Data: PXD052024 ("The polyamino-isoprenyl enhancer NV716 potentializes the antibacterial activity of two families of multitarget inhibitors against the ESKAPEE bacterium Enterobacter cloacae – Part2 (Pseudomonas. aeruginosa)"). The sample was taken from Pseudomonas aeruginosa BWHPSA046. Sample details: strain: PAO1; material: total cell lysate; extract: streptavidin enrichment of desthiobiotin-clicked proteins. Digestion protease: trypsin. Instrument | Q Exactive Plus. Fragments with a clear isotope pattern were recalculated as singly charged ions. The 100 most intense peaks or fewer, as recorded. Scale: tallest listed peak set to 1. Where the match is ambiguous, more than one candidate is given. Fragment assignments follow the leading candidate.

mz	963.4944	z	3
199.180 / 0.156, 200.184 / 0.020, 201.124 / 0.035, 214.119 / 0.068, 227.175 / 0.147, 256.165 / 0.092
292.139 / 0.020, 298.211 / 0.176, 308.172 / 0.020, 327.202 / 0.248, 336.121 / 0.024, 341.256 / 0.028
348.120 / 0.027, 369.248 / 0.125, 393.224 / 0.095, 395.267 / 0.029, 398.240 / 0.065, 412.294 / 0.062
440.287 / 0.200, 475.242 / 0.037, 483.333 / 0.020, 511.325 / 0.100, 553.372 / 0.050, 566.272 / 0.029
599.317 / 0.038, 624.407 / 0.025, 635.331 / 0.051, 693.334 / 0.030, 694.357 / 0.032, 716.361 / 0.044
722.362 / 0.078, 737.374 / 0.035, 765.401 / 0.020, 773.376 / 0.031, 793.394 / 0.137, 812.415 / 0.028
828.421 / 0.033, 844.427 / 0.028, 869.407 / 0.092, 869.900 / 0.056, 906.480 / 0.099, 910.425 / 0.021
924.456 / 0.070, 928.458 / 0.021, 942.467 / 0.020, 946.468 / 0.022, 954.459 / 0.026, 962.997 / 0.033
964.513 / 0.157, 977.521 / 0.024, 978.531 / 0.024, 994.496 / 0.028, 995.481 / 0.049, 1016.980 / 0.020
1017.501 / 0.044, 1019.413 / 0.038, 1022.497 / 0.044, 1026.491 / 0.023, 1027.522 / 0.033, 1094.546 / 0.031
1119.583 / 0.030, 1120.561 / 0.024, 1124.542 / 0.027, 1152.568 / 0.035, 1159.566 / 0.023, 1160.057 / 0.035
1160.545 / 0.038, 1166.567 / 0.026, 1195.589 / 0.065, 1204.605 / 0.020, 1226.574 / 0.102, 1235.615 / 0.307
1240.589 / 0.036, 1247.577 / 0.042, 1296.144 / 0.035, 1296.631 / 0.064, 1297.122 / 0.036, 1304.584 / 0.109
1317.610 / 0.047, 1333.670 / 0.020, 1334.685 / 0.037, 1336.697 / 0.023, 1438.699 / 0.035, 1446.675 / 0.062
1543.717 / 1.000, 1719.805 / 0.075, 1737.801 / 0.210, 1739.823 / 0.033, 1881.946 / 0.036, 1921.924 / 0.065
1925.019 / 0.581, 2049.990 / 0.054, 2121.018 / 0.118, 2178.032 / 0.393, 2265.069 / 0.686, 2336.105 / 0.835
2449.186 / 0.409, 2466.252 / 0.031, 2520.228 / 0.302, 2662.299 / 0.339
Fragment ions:
393.224: y(3) +FAR
693.334: y(6) +NAD
1022.497: y(9) +LSE
1226.574: y(11) +GF
1446.675: y(13) +GY
1543.717: y(14) +P
1737.801: y(15) +H(+57.02)
869.407: y(15) 2+
1921.924: y(17) +AI
2049.990: y(18) +Q
2121.018: y(19) +A
2178.032: y(20) +G
2265.069: y(21) +S
2336.105: y(22) +A
2449.186: y(23) +L
2520.228: y(24) +A
1296.144: y(25) 2+ +A
2662.299: y(26) +A
227.175: b(2) +II
298.211: b(3) +A
369.248: b(4) +A
440.287: b(5) +A
553.372: b(6) +L
624.407: b(7) +A
1719.805: y(15)-H2O
1016.980: y(18)-NH3 2+
1159.566: y(22)-H2O 2+
199.180: a(2)
341.256: a(4)
412.294: a(5)
201.124: int LS
214.119: int AAA
256.165: int IAA
292.139: int H(+57.02)P
308.172: int IH(+57.02)
327.202: int IAAA
200.184: a(2) 13C
1160.057: y(22)-H2O 2+ 13C
Suggested sequence: IIAAALASGAQAIH(+57.02)PGYGFLSENADFAR
Confidence: 90%
Modified residues: carbamidomethylation on H14; Calculated monoisotopic mass: 2887.4617 Da; Precursor error: -0.1 ppm; Matched intensity: 66%; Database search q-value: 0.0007; Measured neutral mass: 2887.461 Da; Order not shown by the fragments: A12-I13, G16-Y17, G18-F19, L20-E22, N23-D25, F26-R28